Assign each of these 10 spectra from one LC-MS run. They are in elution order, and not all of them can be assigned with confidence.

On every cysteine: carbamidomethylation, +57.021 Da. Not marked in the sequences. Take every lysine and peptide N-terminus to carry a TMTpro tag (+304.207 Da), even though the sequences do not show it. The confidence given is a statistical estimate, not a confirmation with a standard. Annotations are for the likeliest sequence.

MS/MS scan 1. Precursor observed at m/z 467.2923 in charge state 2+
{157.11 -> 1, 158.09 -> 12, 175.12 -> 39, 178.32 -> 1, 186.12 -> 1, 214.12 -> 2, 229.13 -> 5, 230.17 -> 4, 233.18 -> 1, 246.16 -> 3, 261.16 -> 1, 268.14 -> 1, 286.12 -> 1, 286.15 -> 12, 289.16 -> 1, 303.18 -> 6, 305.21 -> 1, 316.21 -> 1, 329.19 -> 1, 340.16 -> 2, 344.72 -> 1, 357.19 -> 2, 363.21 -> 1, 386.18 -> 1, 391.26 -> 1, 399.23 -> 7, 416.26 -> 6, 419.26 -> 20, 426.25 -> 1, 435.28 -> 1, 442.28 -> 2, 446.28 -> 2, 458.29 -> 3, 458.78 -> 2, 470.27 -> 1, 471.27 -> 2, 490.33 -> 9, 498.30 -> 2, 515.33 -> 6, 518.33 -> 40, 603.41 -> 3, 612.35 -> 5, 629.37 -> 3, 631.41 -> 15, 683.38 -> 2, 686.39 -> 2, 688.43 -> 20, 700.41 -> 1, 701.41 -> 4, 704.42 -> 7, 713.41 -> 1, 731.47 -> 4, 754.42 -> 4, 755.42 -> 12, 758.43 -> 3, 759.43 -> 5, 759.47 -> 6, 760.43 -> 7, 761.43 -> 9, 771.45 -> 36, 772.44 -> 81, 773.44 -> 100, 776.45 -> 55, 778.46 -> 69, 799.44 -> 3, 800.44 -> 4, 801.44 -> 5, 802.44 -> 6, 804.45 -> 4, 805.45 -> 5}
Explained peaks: y1 +R at 175.12, y2 +A at 246.16, y3 +G at 303.18, y4 +L at 416.26, y5 +V at 515.33, b2 +GG at 419.26, b3 +V at 518.33, b4 +L at 631.41, b5 +G at 688.43, b6 +A at 759.47, y1-H2O at 157.11, y1-NH3 at 158.09, y2-NH3 at 229.13, y3-NH3 at 286.15, y4-NH3 at 399.23, y5-NH3 at 498.30, a2 at 391.26, a3 at 490.33, a4 at 603.41, a6 at 731.47, parent-H2O 2+ at 458.29, parent-NH3 2+ at 458.78, whole tag at 305.21
First choice: GGVLGAR [0.98]
Monoisotopic mass: 932.5728 Da | Matched intensity: 32%

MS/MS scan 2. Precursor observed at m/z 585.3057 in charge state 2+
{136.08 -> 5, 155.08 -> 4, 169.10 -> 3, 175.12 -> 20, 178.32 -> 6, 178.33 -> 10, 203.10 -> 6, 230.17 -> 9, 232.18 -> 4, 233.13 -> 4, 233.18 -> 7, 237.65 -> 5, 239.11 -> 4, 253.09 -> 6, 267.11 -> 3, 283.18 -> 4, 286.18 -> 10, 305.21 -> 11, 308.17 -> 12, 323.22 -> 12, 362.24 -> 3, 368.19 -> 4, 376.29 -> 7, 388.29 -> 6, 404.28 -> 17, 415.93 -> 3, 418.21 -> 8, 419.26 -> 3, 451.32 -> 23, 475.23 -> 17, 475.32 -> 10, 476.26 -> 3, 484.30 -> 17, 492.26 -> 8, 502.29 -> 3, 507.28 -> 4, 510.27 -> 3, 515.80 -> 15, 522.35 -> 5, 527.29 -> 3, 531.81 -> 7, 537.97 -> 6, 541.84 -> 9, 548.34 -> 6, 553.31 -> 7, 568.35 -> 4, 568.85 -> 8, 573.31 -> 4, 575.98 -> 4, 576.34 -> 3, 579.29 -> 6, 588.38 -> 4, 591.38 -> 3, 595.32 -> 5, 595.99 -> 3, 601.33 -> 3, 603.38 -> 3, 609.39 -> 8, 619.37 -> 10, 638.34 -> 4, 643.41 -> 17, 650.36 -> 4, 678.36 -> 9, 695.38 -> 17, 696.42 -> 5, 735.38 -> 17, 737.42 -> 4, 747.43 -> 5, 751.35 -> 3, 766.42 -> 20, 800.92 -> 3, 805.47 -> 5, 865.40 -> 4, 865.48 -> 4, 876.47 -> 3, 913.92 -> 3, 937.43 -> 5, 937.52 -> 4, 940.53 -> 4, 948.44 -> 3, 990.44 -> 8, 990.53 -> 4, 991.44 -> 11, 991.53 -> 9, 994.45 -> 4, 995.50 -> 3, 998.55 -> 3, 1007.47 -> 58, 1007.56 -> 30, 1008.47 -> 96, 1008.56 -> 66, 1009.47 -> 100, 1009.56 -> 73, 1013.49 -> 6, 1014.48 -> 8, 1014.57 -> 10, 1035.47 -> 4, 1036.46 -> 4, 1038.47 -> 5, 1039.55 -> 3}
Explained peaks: y1 +R at 175.12, y4 +GPY at 492.26, y6 +CV at 751.35, b1 +N at 419.26, b2 +C at 579.29, b3 +V at 678.36, b4 +G at 735.38, b6 +PY at 995.50, y3-NH3 at 418.21, y4-NH3 at 475.23, a3 at 650.36, immonium Y at 136.08, whole tag at 305.21
First choice: NCVGPYR [0.25]

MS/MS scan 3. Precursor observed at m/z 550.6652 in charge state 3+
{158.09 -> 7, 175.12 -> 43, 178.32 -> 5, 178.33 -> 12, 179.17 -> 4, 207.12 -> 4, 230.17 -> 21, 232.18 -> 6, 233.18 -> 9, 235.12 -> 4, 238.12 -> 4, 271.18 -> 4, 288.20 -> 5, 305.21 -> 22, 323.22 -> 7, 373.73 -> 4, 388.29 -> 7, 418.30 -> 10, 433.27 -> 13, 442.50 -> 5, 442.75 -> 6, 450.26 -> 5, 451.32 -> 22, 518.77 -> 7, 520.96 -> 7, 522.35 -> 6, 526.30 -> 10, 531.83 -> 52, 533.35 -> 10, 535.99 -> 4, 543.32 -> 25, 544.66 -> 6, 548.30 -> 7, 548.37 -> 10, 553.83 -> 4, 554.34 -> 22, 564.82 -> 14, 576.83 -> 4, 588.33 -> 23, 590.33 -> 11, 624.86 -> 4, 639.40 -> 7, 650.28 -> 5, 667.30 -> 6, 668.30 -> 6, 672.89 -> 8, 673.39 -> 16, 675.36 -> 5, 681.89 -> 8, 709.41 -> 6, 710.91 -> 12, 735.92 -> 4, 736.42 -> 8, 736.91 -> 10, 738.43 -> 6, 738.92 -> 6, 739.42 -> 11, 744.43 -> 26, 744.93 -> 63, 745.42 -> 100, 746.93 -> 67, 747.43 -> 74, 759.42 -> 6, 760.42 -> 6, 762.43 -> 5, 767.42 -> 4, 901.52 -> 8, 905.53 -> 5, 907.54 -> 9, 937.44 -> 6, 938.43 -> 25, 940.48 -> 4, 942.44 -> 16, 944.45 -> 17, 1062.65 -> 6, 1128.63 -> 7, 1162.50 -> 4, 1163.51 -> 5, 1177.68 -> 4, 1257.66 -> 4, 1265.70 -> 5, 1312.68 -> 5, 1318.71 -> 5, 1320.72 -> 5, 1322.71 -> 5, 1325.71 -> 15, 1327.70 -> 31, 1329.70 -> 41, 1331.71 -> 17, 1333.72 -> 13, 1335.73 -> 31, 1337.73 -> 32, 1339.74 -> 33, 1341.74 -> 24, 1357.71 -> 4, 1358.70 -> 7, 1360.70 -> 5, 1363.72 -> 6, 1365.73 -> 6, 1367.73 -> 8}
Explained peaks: y1 +R at 175.12, y2 +I at 288.20, y5 +PGT at 543.32, y7 +SK at 1062.65, y7 2+ at 531.83, y8 +D at 1177.68, y9 2+ +A at 624.86, b3 +PAD at 588.33, b4 +S at 675.36, b5 2+ +K at 554.34, b8 2+ +PGT at 681.89, b9 2+ +I at 738.43, y1-NH3 at 158.09, y2-NH3 at 271.18, y5-NH3 at 526.30, b8-H2O 2+ at 672.89, parent-H2O 3+ at 544.66, whole tag at 305.21
First choice: PADSKPGTIR [0.99]
Monoisotopic mass: 1648.9757 Da | Matched intensity: 19%

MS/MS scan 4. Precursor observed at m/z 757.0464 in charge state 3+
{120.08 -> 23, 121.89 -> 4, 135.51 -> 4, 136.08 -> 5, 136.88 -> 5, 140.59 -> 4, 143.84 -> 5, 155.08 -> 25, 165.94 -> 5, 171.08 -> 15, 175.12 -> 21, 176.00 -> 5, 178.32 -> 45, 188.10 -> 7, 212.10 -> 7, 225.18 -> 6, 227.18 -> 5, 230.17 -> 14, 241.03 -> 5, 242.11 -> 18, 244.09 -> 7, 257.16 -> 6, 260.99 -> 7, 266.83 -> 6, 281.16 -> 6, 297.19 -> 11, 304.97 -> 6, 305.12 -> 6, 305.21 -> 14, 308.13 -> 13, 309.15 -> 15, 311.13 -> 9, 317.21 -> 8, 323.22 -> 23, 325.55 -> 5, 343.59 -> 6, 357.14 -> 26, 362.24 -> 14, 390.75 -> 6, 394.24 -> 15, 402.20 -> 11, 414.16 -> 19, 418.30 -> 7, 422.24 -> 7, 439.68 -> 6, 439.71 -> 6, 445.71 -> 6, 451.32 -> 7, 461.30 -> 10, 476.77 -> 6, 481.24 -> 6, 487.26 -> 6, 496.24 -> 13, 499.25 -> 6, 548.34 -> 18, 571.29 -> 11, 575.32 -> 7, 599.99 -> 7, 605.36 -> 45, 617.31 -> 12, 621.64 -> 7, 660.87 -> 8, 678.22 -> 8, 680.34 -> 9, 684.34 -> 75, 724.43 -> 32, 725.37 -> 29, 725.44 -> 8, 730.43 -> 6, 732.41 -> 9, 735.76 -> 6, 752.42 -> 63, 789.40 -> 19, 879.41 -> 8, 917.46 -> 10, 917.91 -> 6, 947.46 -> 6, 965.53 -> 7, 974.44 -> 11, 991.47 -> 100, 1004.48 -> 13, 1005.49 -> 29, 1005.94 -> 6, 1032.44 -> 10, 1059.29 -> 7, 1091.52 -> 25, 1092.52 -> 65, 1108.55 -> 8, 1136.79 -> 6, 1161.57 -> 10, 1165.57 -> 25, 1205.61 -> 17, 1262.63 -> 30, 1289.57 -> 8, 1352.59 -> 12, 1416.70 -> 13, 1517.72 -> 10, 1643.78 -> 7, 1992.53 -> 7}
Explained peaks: y1 +R at 175.12, y6 at 571.29, y7 +P[Oxidation] at 684.34, y9 2+ +GH at 439.71, y10 +P[Oxidation] at 991.47, y10 2+ at 496.24, y12 +GI at 1161.57, y16 at 1517.72, b1 +G at 362.24, b2 +V at 461.30, b3 +S at 548.34, b4 +G at 605.36, b5 +F at 752.42, b9 at 1108.55, b10 +G at 1165.57, y10-NH3 at 974.44, a5 at 724.43, internal GGP at 212.10, internal P[Oxidation]GA at 242.11, internal GAD at 244.09, internal P[Oxidation]GH at 308.13, internal P[Oxidation]GAD at 357.14, internal P[Oxidation]GADG at 414.16, immonium F at 120.08, whole tag at 305.21
First choice: GVSGFP[Oxidation]GADGIP[Oxidation]GHP[Oxidation]GQGGPR [0.70]

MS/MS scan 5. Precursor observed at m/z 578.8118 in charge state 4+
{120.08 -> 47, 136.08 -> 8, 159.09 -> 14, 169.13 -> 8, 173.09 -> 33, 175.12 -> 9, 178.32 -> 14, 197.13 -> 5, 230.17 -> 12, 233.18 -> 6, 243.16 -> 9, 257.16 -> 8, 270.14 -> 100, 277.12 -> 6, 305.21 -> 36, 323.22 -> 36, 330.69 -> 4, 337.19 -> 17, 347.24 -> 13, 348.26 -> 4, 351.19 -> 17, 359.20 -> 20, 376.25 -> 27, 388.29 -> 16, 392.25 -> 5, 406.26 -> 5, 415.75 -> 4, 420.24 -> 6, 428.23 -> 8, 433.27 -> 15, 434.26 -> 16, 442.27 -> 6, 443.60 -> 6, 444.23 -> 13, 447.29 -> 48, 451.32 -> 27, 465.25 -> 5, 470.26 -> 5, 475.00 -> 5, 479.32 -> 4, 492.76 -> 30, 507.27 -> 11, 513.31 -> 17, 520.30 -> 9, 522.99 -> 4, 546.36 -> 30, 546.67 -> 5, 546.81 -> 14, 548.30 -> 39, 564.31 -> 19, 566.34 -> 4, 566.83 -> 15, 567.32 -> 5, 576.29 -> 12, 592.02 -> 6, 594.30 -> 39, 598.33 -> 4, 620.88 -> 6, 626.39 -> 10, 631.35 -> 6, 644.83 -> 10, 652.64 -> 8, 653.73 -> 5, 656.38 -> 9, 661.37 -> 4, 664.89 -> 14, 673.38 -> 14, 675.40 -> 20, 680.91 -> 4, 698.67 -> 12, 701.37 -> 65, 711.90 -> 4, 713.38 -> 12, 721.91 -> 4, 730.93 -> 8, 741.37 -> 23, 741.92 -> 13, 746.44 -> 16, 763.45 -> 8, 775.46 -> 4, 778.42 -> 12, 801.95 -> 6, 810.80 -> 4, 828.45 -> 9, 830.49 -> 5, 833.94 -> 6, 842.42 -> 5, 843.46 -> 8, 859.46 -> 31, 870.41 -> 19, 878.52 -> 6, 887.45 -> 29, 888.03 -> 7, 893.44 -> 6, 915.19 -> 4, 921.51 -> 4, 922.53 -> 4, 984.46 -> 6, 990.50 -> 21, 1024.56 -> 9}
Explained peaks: y1 +R at 175.12, y5 at 631.35, y6 +F at 778.42, y7 +D at 893.44, y8 +P at 990.50, y9 2+ +K at 711.90, y11 2+ +PM[Oxidation] at 833.94, b1 +E at 434.26, b2 +N at 548.30, b6 2+ at 661.37, y11-CH4SO 2+ at 801.95, a1 at 406.26, a2 at 520.30, immonium F at 120.08, whole tag at 305.21
First choice: ENPPM[Oxidation]KPDFSQLQR as its M+1 isotope [0.85]
Monoisotopic mass: 2310.2287 Da | Matched intensity: 16%

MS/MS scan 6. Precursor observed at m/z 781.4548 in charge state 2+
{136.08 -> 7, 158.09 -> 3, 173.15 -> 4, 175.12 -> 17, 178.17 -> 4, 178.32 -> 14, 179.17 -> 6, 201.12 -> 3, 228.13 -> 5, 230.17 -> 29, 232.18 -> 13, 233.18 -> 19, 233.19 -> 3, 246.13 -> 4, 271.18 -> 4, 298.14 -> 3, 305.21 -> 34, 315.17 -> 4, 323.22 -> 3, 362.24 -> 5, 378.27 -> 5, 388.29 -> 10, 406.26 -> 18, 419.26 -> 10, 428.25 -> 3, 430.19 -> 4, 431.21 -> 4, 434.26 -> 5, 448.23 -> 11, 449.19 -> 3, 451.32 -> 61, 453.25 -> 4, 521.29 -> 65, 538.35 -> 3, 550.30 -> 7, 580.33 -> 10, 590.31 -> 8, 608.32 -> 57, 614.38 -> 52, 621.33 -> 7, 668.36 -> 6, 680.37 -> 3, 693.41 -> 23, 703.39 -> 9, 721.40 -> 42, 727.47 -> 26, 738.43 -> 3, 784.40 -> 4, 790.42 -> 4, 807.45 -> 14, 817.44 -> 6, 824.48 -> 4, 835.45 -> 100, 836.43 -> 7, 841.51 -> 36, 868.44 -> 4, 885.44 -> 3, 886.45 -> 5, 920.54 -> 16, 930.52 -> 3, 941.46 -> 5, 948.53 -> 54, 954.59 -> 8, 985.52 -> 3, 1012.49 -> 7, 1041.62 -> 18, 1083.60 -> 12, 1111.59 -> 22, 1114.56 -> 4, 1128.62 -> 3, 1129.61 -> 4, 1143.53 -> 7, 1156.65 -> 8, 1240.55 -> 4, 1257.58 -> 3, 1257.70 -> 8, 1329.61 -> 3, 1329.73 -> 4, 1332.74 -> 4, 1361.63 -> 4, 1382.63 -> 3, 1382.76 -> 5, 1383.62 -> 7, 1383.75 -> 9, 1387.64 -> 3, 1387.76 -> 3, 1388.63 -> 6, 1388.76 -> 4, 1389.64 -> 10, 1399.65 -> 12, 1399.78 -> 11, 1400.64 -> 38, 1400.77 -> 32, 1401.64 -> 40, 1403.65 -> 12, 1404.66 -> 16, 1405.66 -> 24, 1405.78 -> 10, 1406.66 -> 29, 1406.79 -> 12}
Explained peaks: y1 +K at 451.32, y2 +Y at 614.38, y3 +L at 727.47, y4 +N at 841.51, y5 +I at 954.59, y6 +S at 1041.62, y7 +D at 1156.65, b1 +T at 406.26, b2 +D at 521.29, b3 +S at 608.32, b4 +I at 721.40, b5 +N at 835.45, b6 +L at 948.53, b7 +Y at 1111.59, y4-NH3 at 824.48, b3-H2O at 590.31, b4-H2O at 703.39, b5-H2O at 817.44, b6-H2O at 930.52, a1 at 378.27, a3 at 580.33, a4 at 693.41, a5 at 807.45, a6 at 920.54, a7 at 1083.60, internal SI at 201.12, internal IN at 228.13, internal SIN at 315.17, internal SINL at 428.25, internal DSIN at 430.19, immonium Y at 136.08, whole tag at 305.21
First choice: TDSINLYK [0.99]
Monoisotopic mass: 1560.9009 Da | Matched intensity: 56%

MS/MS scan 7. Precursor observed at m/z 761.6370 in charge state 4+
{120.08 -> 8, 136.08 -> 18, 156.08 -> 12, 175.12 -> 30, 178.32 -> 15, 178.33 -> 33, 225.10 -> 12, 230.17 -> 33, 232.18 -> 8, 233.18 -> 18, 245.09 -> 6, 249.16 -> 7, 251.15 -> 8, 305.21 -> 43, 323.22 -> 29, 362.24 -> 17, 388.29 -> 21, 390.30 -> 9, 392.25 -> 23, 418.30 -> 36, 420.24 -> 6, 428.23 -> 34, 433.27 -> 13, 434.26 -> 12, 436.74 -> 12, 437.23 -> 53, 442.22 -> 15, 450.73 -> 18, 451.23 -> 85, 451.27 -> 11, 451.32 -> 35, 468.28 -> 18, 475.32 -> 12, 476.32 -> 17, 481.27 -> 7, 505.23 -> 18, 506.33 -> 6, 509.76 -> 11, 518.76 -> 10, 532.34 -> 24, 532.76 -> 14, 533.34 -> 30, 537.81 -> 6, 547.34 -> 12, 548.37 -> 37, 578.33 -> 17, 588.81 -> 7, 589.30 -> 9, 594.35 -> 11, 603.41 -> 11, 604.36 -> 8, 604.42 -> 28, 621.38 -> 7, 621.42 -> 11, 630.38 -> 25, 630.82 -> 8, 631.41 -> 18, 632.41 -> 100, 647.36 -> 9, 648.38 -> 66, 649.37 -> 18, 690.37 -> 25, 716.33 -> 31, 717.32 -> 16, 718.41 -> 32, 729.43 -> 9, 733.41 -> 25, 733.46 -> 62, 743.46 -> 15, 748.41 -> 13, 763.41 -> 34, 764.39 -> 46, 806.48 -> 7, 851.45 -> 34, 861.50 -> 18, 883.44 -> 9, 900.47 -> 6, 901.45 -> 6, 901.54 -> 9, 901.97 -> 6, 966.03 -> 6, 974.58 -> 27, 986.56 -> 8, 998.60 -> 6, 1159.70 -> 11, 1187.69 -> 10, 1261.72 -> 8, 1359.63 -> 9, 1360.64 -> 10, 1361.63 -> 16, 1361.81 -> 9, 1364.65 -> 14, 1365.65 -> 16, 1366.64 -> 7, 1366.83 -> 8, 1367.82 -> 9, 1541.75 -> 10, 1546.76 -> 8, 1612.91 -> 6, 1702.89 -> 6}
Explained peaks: y1 +R at 175.12, y5 at 505.23, y7 +PN at 716.33, y9 +LK at 1261.72, y13 2+ at 883.44, b1 +I at 418.30, b2 +C at 578.33, b3 +A at 649.37, b4 +N[Deamidated] at 764.39, b5 +H at 901.45, b5 2+ at 451.23, b6 2+ +Y at 532.76, b7 2+ +I at 589.30, y13-CH4SO 2+ at 851.45, b5-H2O 2+ at 442.22, b8-H2O 2+ at 630.82, a1 at 390.30, immonium Y at 136.08, whole tag at 305.21
First choice: ICAN[Deamidated]HYITPMM[Oxidation]ELKPNAGSDR [0.50] / ICAN[Deamidated]HYITPM[Oxidation]MELKPNAGSDR [0.45]
These differ only in where the modification sits.

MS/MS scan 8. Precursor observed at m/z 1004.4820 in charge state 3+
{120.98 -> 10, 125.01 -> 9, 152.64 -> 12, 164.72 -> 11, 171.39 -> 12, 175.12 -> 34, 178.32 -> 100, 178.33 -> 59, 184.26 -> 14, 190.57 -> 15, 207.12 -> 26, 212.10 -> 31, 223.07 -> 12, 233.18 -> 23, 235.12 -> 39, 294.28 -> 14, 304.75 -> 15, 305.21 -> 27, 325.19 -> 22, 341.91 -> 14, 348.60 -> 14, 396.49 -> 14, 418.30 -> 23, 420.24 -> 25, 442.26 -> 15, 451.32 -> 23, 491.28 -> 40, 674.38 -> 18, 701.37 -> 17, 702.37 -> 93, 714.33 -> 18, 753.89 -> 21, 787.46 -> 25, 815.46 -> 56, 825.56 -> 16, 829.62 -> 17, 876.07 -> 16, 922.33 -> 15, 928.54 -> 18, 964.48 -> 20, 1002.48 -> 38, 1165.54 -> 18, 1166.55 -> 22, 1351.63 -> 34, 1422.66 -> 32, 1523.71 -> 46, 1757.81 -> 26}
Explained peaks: y1 +R at 175.12, b1 +D at 420.24, b2 +A at 491.28, b4 +PN at 702.37, b5 +L at 815.46, b6 +I at 928.54, y9-CH4SO at 1002.48, y10-CH4SO at 1165.54, y11-CH4SO at 1351.63, y12-CH4SO at 1422.66, y13-CH4SO at 1523.71, y15-CH4SO at 1757.81, b11-H2O 2+ at 753.89, a4 at 674.38, a5 at 787.46, internal PNL at 325.19, whole tag at 305.21, y10-CH4SO iso1 at 1166.55
First choice: DAPNLICTPHTAWYSEQASLEM[Oxidation]R as its M+1 isotope [0.85]
Monoisotopic mass: 3009.4285 Da | Matched intensity: 49%

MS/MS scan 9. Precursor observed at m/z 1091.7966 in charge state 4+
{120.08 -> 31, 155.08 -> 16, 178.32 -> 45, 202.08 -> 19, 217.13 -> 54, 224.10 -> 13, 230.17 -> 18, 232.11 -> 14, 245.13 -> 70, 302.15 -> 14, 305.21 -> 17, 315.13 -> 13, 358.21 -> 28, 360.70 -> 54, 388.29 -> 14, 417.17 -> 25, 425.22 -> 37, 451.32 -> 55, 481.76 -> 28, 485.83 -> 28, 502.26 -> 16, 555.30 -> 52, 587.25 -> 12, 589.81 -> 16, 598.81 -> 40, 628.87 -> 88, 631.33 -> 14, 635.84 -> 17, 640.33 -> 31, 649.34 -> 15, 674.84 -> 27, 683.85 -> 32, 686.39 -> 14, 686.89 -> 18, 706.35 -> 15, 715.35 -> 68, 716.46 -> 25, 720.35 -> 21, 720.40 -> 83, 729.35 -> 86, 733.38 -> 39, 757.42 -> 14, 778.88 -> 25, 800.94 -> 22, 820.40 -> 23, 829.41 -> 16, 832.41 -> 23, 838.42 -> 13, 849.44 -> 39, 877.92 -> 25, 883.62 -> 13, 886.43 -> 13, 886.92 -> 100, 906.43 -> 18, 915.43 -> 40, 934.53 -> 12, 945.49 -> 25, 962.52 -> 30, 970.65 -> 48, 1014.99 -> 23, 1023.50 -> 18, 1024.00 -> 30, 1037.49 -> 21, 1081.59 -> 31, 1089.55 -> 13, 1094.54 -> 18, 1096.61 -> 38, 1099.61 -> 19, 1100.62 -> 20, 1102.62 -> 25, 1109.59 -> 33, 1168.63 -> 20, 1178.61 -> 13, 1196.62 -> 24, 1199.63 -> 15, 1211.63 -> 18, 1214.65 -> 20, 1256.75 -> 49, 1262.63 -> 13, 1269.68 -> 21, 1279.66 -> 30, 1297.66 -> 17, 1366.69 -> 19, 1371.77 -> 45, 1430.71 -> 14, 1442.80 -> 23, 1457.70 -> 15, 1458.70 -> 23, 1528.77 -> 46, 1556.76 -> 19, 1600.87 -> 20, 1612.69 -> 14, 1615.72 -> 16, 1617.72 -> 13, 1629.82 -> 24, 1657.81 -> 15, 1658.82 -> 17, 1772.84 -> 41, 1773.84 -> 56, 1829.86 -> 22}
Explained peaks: y1 +K at 451.32, y2 +K at 883.62, y3 +S at 970.65, y3 2+ at 485.83, y6 +GND at 1256.75, y6 2+ at 628.87, y7 +N[Deamidated] at 1371.77, y7 2+ at 686.39, y8 +A at 1442.80, y9 2+ +A at 757.42, y10 +S at 1600.87, y10 2+ at 800.94, y16 2+ at 1089.55, b4 at 720.40, b4 2+ at 360.70, b5 +E at 849.44, b5 2+ at 425.22, b6 +L at 962.52, b6 2+ at 481.76, b7 +F at 1109.59, b7 2+ at 555.30, b8 +S at 1196.62, b8 2+ at 598.81, b9 +T at 1297.66, b9 2+ at 649.34, b10 +C at 1457.70, b10 2+ at 729.35, b11 +V at 1556.76, b11 2+ at 778.88, b12 +T at 1657.81, b12 2+ at 829.41, b13 2+ +N at 886.43, b5-NH3 at 832.41, b6-NH3 at 945.49, b8-H2O at 1178.61, b8-H2O 2+ at 589.81, b9-H2O at 1279.66, b9-H2O 2+ at 640.33, b10-H2O 2+ at 720.35, b12-H2O 2+ at 820.40, b13-NH3 2+ at 877.92, b14-NH3 2+ at 906.43, a6 at 934.53, a7 at 1081.59, a8 at 1168.63, a9 at 1269.68, a11 at 1528.77, a12 at 1629.82, internal GP at 155.08, internal SN at 202.08, internal PF-CO at 217.13, internal PF at 245.13, internal GPF at 302.15, internal AAN[Deamidated]G at 315.13, internal PFI at 358.21, immonium F at 120.08, whole tag at 305.21, y7 2+ iso1 at 686.89, b13 2+ iso1 at 886.92, b10 iso1 at 1458.70, b12 iso1 at 1658.82
First choice: RGSDELFSTCVTNGPFIMSSNSASAAN[Deamidated]GNDSKK as its M+1 isotope [0.85]
Monoisotopic mass: 4362.1678 Da | Matched intensity: 67%

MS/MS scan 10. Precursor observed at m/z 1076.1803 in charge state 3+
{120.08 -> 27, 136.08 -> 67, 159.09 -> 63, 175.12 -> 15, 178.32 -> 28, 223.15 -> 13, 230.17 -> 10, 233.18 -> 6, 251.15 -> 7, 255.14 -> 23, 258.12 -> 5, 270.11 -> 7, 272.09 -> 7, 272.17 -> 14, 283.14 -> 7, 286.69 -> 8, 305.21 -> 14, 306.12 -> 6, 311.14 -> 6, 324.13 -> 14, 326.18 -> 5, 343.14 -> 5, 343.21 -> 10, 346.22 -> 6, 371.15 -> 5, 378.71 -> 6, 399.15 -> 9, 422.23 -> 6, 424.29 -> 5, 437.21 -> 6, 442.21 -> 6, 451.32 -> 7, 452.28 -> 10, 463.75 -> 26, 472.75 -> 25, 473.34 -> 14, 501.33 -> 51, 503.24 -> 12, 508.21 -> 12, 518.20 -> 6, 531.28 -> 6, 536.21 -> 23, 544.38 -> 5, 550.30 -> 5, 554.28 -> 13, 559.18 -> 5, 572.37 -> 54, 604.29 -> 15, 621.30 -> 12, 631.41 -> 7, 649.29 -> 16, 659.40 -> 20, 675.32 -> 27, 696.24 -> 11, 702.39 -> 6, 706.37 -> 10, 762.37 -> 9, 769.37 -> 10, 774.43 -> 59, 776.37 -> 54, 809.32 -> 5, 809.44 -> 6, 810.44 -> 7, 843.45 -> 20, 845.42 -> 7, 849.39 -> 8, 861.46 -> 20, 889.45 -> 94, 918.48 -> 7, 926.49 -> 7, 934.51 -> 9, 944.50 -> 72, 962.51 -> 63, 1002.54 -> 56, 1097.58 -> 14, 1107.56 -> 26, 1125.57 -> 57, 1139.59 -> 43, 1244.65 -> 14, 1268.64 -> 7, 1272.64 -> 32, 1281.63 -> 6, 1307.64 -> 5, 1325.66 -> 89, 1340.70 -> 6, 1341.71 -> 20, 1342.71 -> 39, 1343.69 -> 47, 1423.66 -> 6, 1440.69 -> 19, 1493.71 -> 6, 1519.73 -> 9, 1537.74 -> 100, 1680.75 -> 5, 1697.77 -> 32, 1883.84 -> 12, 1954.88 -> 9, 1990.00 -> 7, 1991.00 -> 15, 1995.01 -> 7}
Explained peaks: y1 +R at 175.12, y2 +P at 272.17, y3 +A at 343.21, y4 +C at 503.24, y5 +T at 604.29, y6 +A at 675.32, y7 +T at 776.37, y8 +L at 889.45, y9 +I at 1002.54, y10 +H at 1139.59, y11 +E at 1268.64, y12 +G at 1325.66, y13 +D at 1440.69, y14 +P at 1537.74, y14 2+ at 769.37, y15 +C at 1697.77, y15 2+ at 849.39, y16 +W at 1883.84, y17 +A at 1954.88, b2 +PV at 501.33, b3 +A at 572.37, b4 +S at 659.40, b5 +D at 774.43, b6 +S at 861.46, b7 +T at 962.51, b8 +Y at 1125.57, b9 +F at 1272.64, b10 +A at 1343.69, y2-NH3 at 255.14, y3-NH3 at 326.18, y12-H2O at 1307.64, y13-NH3 at 1423.66, y14-H2O at 1519.73, y15-NH3 at 1680.75, b6-H2O at 843.45, b7-H2O at 944.50, b8-H2O at 1107.56, a2 at 473.34, a3 at 544.38, a4 at 631.41, a7 at 934.51, a8 at 1097.58, a9 at 1244.65, internal HI-CO at 223.15, internal HI at 251.15, internal AW at 258.12, internal PDG at 270.11, internal YF-CO at 283.14, internal GEH-H2O at 306.12, internal YF at 311.14, internal GEH at 324.13, internal PDGE at 399.15, internal GEHI at 437.21, internal PDGEH at 536.21, internal PDGEHI at 649.29, immonium F at 120.08, immonium Y at 136.08, immonium W at 159.09, whole tag at 305.21
First choice: PVASDSTYFAWCPDGEHILTATCAPR [0.99]
Monoisotopic mass: 3225.5184 Da | Matched intensity: 79%

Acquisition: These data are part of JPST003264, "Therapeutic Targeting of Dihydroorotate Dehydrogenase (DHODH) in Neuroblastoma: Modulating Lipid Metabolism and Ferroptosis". Sample from Homo sapiens. Experimental condition: strain: SK-N-BE(2)C; material: cells; medium: DMEM with 10% fetal bovine serum; mixed conditions: Regorafenib vs DMSO vehicle, DHODH shRNA knockdown vs LacZ control; fraction: fraction 7. The peptides come from proteins digested with trypsin. The peptide ions were fragmented by HCD; the mass spectrometer was Orbitrap Fusion Lumos.